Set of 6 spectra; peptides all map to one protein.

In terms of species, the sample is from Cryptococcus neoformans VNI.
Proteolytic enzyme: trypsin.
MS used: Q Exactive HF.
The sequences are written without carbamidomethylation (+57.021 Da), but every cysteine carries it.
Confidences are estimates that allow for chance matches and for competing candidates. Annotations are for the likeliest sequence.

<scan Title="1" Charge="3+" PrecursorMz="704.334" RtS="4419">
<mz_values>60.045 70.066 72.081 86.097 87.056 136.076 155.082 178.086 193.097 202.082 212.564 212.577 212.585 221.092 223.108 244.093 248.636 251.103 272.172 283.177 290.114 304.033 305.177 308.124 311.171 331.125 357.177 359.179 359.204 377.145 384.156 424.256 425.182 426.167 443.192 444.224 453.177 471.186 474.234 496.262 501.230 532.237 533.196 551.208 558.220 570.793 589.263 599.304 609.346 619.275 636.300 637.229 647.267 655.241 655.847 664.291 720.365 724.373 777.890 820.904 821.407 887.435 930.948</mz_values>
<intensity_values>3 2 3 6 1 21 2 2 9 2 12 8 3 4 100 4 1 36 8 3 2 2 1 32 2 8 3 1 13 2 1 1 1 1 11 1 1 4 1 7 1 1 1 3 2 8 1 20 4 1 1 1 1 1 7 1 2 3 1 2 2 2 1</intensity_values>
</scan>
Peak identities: 60.045 a1, 70.066 imm(P), 72.081 imm(V), 86.097 imm(L/I), 87.056 imm(N), 136.076 imm(Y), 155.082 int(GP), 193.097 int(YG-CO), 202.082 int(SN), 221.092 int(YG), 223.108 a2, 244.093 int(NE), 248.636 y4(2+), 251.103 b2, 272.172 y2, 290.114 b3-H2O, 305.177 y5(2+), 308.124 b3, 311.171 int(GPGV), 331.125 int(SNE), 357.177 int(NEI), 359.204 y3, 384.156 int(YGY), 443.192 a4, 444.224 y7(2+), 453.177 b4-H2O, 471.186 b4, 496.262 y4, 532.237 int(PGVYD), 558.220 b5, 570.793 y10(2+), 599.304 y11(2+), 609.346 y5, 655.241 b6-NH3, 655.847 y12(2+), 720.365 y13(2+), 724.373 y6, 820.904 y15(2+), 821.407 y15(2+) 13C, 887.435 y7, 930.948 y17(2+)
Putative peptide: SYGYSNEIGPGVYDIHSPR, 99%

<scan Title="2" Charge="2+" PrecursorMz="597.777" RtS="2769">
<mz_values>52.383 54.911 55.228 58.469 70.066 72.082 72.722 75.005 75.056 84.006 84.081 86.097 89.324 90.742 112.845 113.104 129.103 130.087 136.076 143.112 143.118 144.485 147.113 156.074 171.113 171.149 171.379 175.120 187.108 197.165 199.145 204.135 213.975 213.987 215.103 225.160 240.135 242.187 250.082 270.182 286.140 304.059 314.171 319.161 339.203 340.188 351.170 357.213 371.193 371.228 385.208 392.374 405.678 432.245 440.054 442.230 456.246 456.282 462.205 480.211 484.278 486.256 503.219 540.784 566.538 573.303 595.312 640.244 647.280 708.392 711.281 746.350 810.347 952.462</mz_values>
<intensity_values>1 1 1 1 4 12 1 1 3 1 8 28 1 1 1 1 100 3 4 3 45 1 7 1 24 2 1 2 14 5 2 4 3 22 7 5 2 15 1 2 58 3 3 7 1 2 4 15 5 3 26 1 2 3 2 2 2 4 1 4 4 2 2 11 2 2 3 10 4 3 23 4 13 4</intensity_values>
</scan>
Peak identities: 72.082 imm(V), 84.081 imm(K-NH3), 86.097 imm(L/I), 129.103 y1-H2O, 130.087 y1-NH3, 143.118 a2, 147.113 y1, 171.113 b2, 171.149 int(VV-CO), 187.108 y2-NH3, 199.145 int(VV), 204.135 y2, 215.103 int(DV), 270.182 int(VVA), 286.140 b3, 314.171 int(DVV), 351.170 y3, 357.213 a4, 385.208 b4, 405.678 y7(2+), 456.282 a5, 462.205 y4-H2O, 480.211 y4, 484.278 b5, 640.244 y5, 647.280 y6-CH4SO, 711.281 y6, 746.350 y7-CH4SO, 810.347 y7
Putative peptide: GIDVVACEM[+15.9949]GK, 99%
Probably co-isolated: IKEDLYLGDK/2 at m/z 597.32, with 242.187 b2, 319.161 y3, 371.228 b3, 432.245 y4, 486.256 b4, 595.312 y5, 708.392 y6, 952.462 y8

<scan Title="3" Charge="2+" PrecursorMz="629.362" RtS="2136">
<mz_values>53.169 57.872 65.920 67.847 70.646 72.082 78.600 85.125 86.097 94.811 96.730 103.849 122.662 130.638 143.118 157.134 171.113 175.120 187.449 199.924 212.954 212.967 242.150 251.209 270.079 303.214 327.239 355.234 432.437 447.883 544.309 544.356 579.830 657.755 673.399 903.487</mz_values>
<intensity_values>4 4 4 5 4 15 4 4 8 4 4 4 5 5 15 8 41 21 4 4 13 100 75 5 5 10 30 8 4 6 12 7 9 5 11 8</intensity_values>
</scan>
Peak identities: 72.082 imm(V), 86.097 imm(L/I), 143.118 a2, 171.113 b2, 175.120 y1, 242.150 b3, 303.214 y2, 327.239 a4, 355.234 b4, 544.309 y9(2+), 544.356 y4, 579.830 y10(2+), 673.399 y5, 903.487 y7
Putative peptide: VAAITEEQLKR, 99%

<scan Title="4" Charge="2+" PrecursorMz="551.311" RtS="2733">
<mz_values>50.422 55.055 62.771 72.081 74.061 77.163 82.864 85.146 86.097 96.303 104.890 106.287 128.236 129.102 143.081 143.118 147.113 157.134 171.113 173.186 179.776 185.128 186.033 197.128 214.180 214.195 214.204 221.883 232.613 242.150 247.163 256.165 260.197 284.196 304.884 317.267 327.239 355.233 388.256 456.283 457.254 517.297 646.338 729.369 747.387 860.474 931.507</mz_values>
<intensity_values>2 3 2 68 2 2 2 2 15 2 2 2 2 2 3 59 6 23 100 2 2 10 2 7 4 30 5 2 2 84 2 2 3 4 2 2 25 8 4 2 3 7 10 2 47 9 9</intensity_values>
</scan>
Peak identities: 72.081 imm(V), 74.061 imm(T), 86.097 imm(L/I), 129.102 y1-H2O, 143.081 int(AA), 143.118 a2, 147.113 y1, 157.134 int(AI-CO), 171.113 b2, 185.128 int(AI), 242.150 b3, 256.165 int(AAI), 260.197 y2, 327.239 a4, 355.233 b4, 388.256 y3, 456.283 b5, 457.254 y8-H2O(2+), 517.297 y4, 646.338 y5, 747.387 y6, 860.474 y7, 931.507 y8
Putative peptide: VAAITEEQLK, 99%

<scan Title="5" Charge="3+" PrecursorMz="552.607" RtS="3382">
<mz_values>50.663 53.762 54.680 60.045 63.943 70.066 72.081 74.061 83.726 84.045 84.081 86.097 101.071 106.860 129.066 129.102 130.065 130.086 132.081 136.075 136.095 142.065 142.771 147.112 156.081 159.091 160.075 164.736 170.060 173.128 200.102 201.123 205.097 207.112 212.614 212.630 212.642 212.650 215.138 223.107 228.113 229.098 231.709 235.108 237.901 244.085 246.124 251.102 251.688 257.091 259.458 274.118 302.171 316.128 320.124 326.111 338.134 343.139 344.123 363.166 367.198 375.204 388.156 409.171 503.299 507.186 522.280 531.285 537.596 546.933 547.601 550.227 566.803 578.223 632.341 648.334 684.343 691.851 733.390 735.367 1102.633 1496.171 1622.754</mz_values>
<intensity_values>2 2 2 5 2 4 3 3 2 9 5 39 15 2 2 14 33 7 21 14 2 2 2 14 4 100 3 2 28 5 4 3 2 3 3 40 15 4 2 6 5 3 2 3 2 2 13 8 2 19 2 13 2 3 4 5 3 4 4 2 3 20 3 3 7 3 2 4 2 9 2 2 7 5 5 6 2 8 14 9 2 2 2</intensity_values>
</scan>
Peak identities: 60.045 imm(S), 70.066 imm(P), 74.061 y1(2+), 84.045 imm(E-H2O), 84.081 imm(K-NH3), 86.097 imm(L/I), 101.071 imm(Q), 129.102 y1-H2O, 130.086 y1-NH3, 136.075 imm(Y), 147.112 y1, 159.091 imm(W), 173.128 int(SL-CO), 200.102 int(AQ), 201.123 int(SL), 207.112 int(YA-CO), 215.138 int(LT), 223.107 int(SY-CO), 229.098 int(PM), 235.108 int(YA), 246.124 a2, 251.102 int(SY), 274.118 b2, 302.171 int(SLT), 320.124 int(SSY-H2O), 338.134 int(SSY), 343.139 b3-H2O, 363.166 int(YAQ), 367.198 y6(2+), 375.204 y3, 409.171 int(SSYA), 503.299 y4, 522.280 y9-H2O(2+), 531.285 y9(2+), 546.933 parent-NH3(3+), 566.803 y10(2+), 632.341 y5, 648.334 y11(2+), 691.851 y12(2+), 733.390 y6, 735.367 y13(2+)
Putative peptide: WSSYAQSLTEKPMK, 99%

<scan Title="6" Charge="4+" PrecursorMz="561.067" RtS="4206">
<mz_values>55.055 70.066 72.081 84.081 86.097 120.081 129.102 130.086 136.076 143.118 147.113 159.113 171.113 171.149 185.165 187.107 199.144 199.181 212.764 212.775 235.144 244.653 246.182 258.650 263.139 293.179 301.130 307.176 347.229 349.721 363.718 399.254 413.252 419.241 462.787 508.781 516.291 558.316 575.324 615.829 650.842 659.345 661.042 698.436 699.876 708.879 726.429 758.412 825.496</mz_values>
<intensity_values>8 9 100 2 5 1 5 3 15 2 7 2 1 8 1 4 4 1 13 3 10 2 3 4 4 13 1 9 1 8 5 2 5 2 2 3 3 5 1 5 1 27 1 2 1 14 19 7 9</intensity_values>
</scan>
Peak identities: 70.066 imm(P), 72.081 imm(V), 84.081 imm(K-NH3), 86.097 imm(L/I), 129.102 y1-H2O, 130.086 y1-NH3, 136.076 imm(Y), 147.113 y1, 159.113 int(VS-CO), 171.149 int(VV-CO), 187.107 int(VS), 199.144 int(VV), 235.144 a2, 246.182 y2, 258.650 b4(2+), 263.139 b2, 307.176 b5(2+), 347.229 y3, 363.718 b6(2+), 413.252 b7(2+), 419.241 b3, 462.787 b8(2+), 508.781 y9(2+), 516.291 b4, 558.316 y10(2+), 575.324 y5, 615.829 y11(2+), 659.345 y12(2+), 698.436 a6, 699.876 y13-H2O(2+), 708.879 y13(2+), 726.429 b6, 758.412 y14(2+), 825.496 b7
Putative peptide: YVRPPIVVSDVSRPTPMTVK, 99%

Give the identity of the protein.
5-methyltetrahydropteroyltriglutamate--homocysteine S-methyltransferase (CNAG_01890, J9VXF1).

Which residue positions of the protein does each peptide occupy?
GIDVVACEMGK (107-117), VAAITEEQLK (404-413), VAAITEEQLKR (404-414), YVRPPIVVSDVSRPTPMTVK (524-543), WSSYAQSLTEKPMK (544-557), SYGYSNEIGPGVYDIHSPR (687-705).

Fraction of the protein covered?
75 of 763 residues; coverage 10%.